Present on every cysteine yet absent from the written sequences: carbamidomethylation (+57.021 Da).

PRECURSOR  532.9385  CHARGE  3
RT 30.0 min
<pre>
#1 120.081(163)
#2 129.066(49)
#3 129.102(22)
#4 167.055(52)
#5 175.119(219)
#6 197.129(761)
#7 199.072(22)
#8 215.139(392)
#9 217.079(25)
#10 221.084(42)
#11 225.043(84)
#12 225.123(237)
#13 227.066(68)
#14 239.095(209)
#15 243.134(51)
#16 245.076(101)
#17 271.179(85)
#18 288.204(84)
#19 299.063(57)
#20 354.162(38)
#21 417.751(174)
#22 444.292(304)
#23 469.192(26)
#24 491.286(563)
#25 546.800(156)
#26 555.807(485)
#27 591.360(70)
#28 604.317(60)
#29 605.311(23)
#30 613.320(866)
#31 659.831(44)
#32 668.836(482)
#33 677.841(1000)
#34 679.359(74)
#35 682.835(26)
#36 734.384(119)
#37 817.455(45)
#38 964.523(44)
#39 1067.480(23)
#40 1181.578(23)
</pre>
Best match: ELEDEFRSFGVIR
Confidence in the match: 99%
Calculated mass: 1595.7944 Da
Error: -0.4 ppm
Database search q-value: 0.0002
Precursor neutral mass: 1595.794 Da
Fragment ions:
<pre>
#1 120.081(163) [imm. F]
#2 129.066(49) [?]
#3 129.102(22) [?]
#4 167.055(52) [?]
#5 175.119(219) [y1]
#6 197.129(761) [?]
#7 199.072(22) [?]
#8 215.139(392) [a2]
#9 217.079(25) [?]
#10 221.084(42) [?]
#11 225.043(84) [?]
#12 225.123(237) [b2-18]
#13 227.066(68) [int ED-18]
#14 239.095(209) [?]
#15 243.134(51) [b2]
#16 245.076(101) [int ED]
#17 271.179(85) [y2-17]
#18 288.204(84) [y2]
#19 299.063(57) [?]
#20 354.162(38) [b3-18]
#21 417.751(174) [y7^2]
#22 444.292(304) [y4]
#23 469.192(26) [b4-18]
#24 491.286(563) [y8^2]
#25 546.800(156) [y9-18^2]
#26 555.807(485) [y9^2]
#27 591.360(70) [y5]
#28 604.317(60) [y10-18^2]
#29 605.311(23) [?]
#30 613.320(866) [y10^2]
#31 659.831(44) [?]
#32 668.836(482) [y11-18^2]
#33 677.841(1000) [y11^2]
#34 679.359(74) [?]
#35 682.835(26) [?]
#36 734.384(119) [y12^2]
#37 817.455(45) [?]
#38 964.523(44) [?]
#39 1067.480(23) [?]
#40 1181.578(23) [?]
</pre>

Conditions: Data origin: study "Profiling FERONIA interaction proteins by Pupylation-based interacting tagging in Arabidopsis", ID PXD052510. Material from Arabidopsis thaliana was analysed. The sample: strain: Col-0; extract: anti-FLAG immunoprecipitation of pupylated proteins. Proteins were proteolysed with trypsin. Instrument used: Orbitrap Fusion Lumos. Fragmentation used: HCD.